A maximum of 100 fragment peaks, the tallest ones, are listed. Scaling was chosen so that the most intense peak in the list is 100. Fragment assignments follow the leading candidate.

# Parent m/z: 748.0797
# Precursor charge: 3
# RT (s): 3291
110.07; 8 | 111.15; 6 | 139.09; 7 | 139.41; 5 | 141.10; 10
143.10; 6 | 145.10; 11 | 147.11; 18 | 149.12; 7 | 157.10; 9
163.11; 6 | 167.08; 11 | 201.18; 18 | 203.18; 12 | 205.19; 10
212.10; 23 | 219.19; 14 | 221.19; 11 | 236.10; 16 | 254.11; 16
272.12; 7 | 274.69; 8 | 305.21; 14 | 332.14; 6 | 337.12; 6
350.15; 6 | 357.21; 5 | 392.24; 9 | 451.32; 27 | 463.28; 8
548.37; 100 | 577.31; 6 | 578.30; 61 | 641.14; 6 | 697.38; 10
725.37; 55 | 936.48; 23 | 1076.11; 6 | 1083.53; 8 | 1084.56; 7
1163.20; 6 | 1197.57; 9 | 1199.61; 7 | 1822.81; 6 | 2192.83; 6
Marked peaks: 274.69 is y2 2+, 305.21 is tag ion, 392.24 is b1, 451.32 is y1, 463.28 is b2, 548.37 is y2, 578.30 is b3, 697.38 is a4, 725.37 is b4, 936.48 is b6, 1083.53 is b7, 1197.57 is b8
Leading candidate: [+304.2054]-SADFPNFNPSSLLPK[+304.2054]
Match confidence: almost certain, 99%
Modified residues: an iTRAQ 8-plex tag on the N-terminus and an iTRAQ 8-plex tag on K15
Calculated mass: 2241.2255 Da
Protein match: Carbonic anhydrase (CA2, A0A452EUD9)
Position in protein: 172-186
Organism: Capra hircus
Residues whose order the peaks leave open: P5-N6, P9-L13

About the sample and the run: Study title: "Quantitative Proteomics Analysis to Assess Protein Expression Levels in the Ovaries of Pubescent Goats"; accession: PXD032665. Organism(s): Capra hircus. Recorded for this sample: strain: Anhui white goat; material: ovary; itraq mix: prepubertal and pubertal ovaries. Digested with trypsin. MS/MS acquired on Q Exactive HF.